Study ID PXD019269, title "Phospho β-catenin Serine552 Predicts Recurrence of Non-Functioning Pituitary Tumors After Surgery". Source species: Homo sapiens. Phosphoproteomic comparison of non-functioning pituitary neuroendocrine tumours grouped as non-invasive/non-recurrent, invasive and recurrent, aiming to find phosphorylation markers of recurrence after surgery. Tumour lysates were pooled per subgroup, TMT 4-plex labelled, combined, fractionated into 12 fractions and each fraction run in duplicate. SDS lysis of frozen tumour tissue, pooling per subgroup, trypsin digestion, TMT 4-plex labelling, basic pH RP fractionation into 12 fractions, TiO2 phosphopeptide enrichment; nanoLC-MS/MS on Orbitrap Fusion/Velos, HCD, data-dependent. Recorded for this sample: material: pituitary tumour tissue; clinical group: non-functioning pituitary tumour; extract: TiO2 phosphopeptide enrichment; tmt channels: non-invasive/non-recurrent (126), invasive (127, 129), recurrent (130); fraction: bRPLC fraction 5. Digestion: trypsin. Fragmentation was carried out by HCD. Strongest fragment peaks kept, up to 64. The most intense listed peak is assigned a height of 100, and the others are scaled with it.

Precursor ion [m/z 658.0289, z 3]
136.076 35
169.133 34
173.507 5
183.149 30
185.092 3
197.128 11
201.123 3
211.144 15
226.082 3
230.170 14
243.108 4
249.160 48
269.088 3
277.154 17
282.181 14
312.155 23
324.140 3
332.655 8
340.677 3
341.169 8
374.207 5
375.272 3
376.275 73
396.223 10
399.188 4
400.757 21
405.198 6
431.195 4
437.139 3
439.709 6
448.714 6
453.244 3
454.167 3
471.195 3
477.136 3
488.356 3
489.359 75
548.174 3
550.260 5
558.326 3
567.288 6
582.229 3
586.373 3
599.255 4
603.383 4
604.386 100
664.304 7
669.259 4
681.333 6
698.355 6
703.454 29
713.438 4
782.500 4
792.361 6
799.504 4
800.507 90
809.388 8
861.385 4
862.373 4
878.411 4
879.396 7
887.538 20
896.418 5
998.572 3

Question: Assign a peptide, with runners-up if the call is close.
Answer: LYPIANGNNQSPVDIK[TMT6plex]
Confidence: confident

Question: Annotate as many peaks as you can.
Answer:
376.275 → y1
489.359 → y2
604.386 → y3
703.454 → y4
800.507 → y5
400.757 → y5++
887.538 → y6
277.154 → b2
374.207 → b3
558.326 → b5
586.373 → y3-H2O
782.500 → y5-H2O
998.572 → y7-NH3
249.160 → a2
169.133 → int. PV-CO
183.149 → int. PI-CO
185.092 → int. SP
197.128 → int. PV
211.144 → int. PI
243.108 → int. NQ
282.181 → int. PIA
312.155 → int. PVD
396.223 → int. PIAN
399.188 → int. SPVD
453.244 → int. PIANG
567.288 → int. PIANGN
136.076 → Imm-Y
230.170 → whole tag

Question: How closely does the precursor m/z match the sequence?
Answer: From the calculated m/z, 658.0282, an error of +1.0 ppm follows.